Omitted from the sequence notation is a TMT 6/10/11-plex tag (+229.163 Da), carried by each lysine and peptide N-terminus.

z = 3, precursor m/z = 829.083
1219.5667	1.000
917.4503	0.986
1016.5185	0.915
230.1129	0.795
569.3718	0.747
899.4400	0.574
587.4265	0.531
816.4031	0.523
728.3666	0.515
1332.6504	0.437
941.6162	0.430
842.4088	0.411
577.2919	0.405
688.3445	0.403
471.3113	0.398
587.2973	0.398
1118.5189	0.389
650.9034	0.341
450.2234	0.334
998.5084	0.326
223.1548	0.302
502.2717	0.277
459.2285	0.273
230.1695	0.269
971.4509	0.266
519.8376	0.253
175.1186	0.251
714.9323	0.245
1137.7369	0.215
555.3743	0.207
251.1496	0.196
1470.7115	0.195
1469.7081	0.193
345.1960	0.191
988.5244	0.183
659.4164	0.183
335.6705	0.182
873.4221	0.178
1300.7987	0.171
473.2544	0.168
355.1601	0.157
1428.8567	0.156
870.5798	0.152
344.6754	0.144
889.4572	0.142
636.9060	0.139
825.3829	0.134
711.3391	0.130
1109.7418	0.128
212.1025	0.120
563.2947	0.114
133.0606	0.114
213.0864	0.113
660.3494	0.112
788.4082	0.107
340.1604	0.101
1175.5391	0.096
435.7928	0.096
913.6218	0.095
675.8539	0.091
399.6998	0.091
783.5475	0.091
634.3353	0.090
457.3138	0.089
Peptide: DQNTQTVHITFENPEQAQR
Certainty: very strong, 99%
Molecular formula: C102[13C]4H166N31[15N]O37
Calculated mass: 2484.2196 Da
Bonds covered: 15 of 18
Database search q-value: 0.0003
Residues whose order the peaks leave open: P14-E15, Q16-Q18
Fragment assignments: y10 (1219.5667); b6 (917.4503); b7 (1016.5185); internal TQ (230.1129); y15^2 (899.4400); b5 (816.4031); y6 (728.3666); y11 (1332.6504); y7 (842.4088); b8^2 (577.2919); b4 (688.3445); b3 (587.2973); y9 (1118.5189); b7-18 (998.5084); internal HI-28 (223.1548); y4 (502.2717); cleaved tag (230.1695); y8 (971.4509); y1 (175.1186); internal HI (251.1496); y12 isotope (1470.7115); y12 (1469.7081); b1 (345.1960); a7 (988.5244); b2 (473.2544); internal PEQ (355.1601); a6 (889.4572); y7-17 (825.3829); y6-17 (711.3391); internal NP (212.1025); a4 (660.3494); a5 (788.4082)

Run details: The sample is from Drosophila melanogaster. Conditions of this sample: run type: fraction series; strain: w1118; material: thorax (skeletal muscle), male; mixed conditions: age 1 week and 8 weeks; fraction: 3. Peptides were produced with trypsin as the protease. MS/MS on Orbitrap Fusion, fragmentation by HCD.